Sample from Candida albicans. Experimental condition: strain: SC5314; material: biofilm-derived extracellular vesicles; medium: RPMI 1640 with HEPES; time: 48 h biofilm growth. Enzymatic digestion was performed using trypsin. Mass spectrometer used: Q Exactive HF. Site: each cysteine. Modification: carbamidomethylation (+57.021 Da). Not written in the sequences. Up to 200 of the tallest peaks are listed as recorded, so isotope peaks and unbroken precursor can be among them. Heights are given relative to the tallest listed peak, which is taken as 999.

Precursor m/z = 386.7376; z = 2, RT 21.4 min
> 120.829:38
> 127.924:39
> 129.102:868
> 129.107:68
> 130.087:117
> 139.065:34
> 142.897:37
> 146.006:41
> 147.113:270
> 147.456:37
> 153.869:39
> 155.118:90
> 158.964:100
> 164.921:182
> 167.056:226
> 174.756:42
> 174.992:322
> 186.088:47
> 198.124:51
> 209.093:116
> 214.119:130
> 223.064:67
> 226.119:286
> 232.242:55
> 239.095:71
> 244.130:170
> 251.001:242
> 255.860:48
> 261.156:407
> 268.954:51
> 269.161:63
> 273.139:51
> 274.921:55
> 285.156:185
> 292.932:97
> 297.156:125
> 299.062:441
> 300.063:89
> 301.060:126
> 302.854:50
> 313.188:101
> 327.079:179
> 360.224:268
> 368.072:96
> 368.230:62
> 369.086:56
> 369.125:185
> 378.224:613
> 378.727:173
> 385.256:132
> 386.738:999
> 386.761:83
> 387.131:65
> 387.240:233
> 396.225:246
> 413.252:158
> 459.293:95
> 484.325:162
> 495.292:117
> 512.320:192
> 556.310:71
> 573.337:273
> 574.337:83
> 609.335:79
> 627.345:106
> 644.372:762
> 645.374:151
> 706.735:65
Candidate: KANVVNK
Assignment confidence: very high
Chemical formula: C33H61N11O10; Calculated mass: 771.4603 Da; Intensity explained: 65%; Bond coverage: 6 of 6; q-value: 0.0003; Source protein: Secreted beta-glucosidase SUN41 (SUN41, Q59NP5); Residues: 259-265; Order not shown by the fragments: none
Assigned peaks: 147.11 y1 | 261.16 y2 | 360.22 y3 | 459.29 y4 | 573.34 y5 | 644.37 y6 | 413.25 b4 | 512.32 b5 | 129.10 y1-18 | 130.09 y1-17 | 244.13 y2-17 | 556.31 y5-17 | 627.35 y6-17 | 297.16 b3-17 | 396.23 b4-17 | 198.12 b4-18^2 | 495.29 b5-17 | 609.34 b6-17 | 385.26 a4 | 484.33 a5 | 378.22 p-17^2 | 386.74 p^2 | 186.09 AN internal | 214.12 NV internal | 285.16 ANV internal | 313.19 NVV internal | 378.73 p-17^2 13C | 387.24 p^2 13C | 574.34 y5 13C | 645.37 y6 13C